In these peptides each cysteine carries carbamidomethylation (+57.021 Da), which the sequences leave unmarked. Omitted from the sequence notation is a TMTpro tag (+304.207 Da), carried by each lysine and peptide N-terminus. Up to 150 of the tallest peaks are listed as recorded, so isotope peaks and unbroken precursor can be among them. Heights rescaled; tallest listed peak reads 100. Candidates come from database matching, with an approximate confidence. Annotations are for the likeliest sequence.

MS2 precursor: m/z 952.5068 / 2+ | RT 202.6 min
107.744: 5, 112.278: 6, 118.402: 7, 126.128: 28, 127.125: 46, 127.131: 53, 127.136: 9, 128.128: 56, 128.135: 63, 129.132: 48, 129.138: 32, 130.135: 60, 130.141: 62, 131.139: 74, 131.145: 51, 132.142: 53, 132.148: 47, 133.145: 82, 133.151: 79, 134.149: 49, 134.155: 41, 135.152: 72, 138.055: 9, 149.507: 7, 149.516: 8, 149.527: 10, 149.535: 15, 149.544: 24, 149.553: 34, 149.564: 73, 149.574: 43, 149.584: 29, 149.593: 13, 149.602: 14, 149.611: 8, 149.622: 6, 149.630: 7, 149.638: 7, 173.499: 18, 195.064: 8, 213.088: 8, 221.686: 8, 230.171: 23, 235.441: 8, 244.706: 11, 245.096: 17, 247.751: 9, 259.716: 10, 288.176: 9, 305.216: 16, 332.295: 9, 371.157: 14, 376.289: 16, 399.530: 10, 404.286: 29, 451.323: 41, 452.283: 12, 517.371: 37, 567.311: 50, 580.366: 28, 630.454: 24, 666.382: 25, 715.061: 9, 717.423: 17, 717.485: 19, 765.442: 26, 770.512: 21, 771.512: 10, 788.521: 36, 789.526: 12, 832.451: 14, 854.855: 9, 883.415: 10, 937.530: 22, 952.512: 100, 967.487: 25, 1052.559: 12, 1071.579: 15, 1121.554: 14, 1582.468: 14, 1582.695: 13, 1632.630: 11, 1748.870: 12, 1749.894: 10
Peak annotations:
- 451.323: y1 +K
- 580.366: y2 +E
- 765.442: y4 +GQ
- 937.530: y6 +TA
- 1052.559: y7 +D
- 452.283: b1 +F
- 567.311: b2 +N[Deamidated]
- 666.382: b3 +V
- 967.487: b5 +WD
- 1121.554: b7-H2O
- 952.512: parent++
- 305.216: cleaved tag
- 126.128: reporter ion
- 127.125: reporter ion
- 127.131: reporter ion
- 127.136: reporter ion
- 128.128: reporter ion
- 128.135: reporter ion
- 129.132: reporter ion
- 129.138: reporter ion
- 130.135: reporter ion
- 130.141: reporter ion
- 131.139: reporter ion
- 131.145: reporter ion
- 132.142: reporter ion
- 132.148: reporter ion
- 133.145: reporter ion
- 133.151: reporter ion
- 134.149: reporter ion
- 134.155: reporter ion
- 135.152: reporter ion
Likeliest peptide: FN[Deamidated]VWDTAGQEK (prob. 0.99)
Mods: deamidation on N2; Chemical formula: C74[13C]14H132N16[15N]4O26; Theoretical neutral mass: 1902.9973 Da; Precursor error: +0.9 ppm; Matched intensity: 62%; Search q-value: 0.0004

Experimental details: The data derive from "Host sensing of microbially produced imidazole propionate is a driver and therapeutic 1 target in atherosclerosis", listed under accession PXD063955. The biological material was derived from Mus musculus. Enzyme: trypsin. Instrument: Orbitrap Fusion; fragmentation: HCD.